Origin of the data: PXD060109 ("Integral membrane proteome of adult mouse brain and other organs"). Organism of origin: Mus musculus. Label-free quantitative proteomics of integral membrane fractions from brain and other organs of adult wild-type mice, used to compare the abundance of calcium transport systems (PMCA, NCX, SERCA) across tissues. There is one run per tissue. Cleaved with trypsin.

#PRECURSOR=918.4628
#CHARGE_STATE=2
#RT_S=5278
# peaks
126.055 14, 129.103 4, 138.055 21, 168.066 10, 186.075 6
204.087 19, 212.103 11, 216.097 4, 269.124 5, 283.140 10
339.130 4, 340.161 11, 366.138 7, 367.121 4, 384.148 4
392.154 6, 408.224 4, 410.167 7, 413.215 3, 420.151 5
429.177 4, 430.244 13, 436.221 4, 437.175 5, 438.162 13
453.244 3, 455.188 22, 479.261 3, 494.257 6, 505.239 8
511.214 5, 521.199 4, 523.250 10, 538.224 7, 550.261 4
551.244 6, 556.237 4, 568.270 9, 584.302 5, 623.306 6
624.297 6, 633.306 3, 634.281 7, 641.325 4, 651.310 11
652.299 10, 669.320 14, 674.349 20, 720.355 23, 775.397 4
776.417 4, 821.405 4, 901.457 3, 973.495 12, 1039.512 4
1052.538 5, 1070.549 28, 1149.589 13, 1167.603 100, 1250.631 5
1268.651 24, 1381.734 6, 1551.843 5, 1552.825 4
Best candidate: DGPNALTPPPTTPEW[Oxidation]VK - 55%; DGPNALTPPPTTP[Oxidation]EWVK - 20%; another sequence or form - 25%
Neutral mass: 1834.911 Da
Explained peaks for the first candidate: y5+ 674.35, y6+ 775.40, y8+ 973.50, y9+ 1070.55, y10+ 1167.60, y10++ 584.30, y11+ 1268.65, y12+ 1381.73, b4+ 384.15, b5+ 455.19, b6+ 568.27, b7+ 669.32, y1-H2O+ 129.10, y3-H2O+ 430.24, y9-H2O+ 1052.54, y10-H2O+ 1149.59, y11-H2O+ 1250.63, b4-H2O+ 366.14, b4-NH3+ 367.12, b5-H2O+ 437.18, b5-NH3+ 438.16, b6-H2O+ 550.26, b6-NH3+ 551.24, b7-H2O+ 651.31, a7+ 641.33, int PN 212.10, int GPN 269.12, int PNA 283.14, int GPNA 340.16, int PEW[Oxidation] 429.18, int PPPTT 494.26, int PPTTPE 623.31